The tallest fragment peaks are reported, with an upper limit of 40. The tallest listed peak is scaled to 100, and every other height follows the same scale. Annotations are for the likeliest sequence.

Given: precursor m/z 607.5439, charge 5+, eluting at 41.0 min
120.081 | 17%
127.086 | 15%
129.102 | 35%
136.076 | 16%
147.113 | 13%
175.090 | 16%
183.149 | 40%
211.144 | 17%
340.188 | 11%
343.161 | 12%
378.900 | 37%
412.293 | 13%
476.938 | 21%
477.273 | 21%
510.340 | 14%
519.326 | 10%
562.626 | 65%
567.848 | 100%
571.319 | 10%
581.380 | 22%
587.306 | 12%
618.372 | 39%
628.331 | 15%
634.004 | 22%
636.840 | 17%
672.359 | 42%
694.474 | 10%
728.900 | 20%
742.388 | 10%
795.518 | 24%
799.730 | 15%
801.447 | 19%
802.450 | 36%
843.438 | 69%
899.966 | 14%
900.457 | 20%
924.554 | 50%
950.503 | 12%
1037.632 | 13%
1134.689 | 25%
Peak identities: 147.113 = y1, 510.340 = y4, 581.380 = y5, 795.518 = y7, 924.554 = y8, 1037.632 = y9, 519.326 = y9++, 1134.689 = y10, 567.848 = y10++, 378.900 = y10+++, 618.372 = y11++, 587.306 = b10++, 636.840 = b11++, 672.359 = b12++, 728.900 = b13++, 843.438 = b15++, 562.626 = b15+++, 950.503 = b17++, 634.004 = b17+++, 129.102 = y1-H2O, 628.331 = b11-NH3++, 175.090 = a2, 183.149 = int PI-CO, 211.144 = int PI, 340.188 = int PIE, 343.161 = int IND
Top hit: AMSKEERNKVVAINDLTPIETIAHLLK, 0.99
Mods: none; Formula: C133H229N37O41S; Monoisotopic mass: 3032.6692 Da; Precursor error: +4.6 ppm; Matched intensity: 76%; Backbone bonds with an ion: 13 of 26; Measured neutral mass: 3032.683 Da; Residues whose order the peaks leave open: A1-V10, N14-D15, T21-I22, H24-L26

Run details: Sample: Akkermansia muciniphila ATCC BAA-835. Peptides were produced with trypsin as the protease. Instrument = Orbitrap Exploris 480; fragmentation = HCD.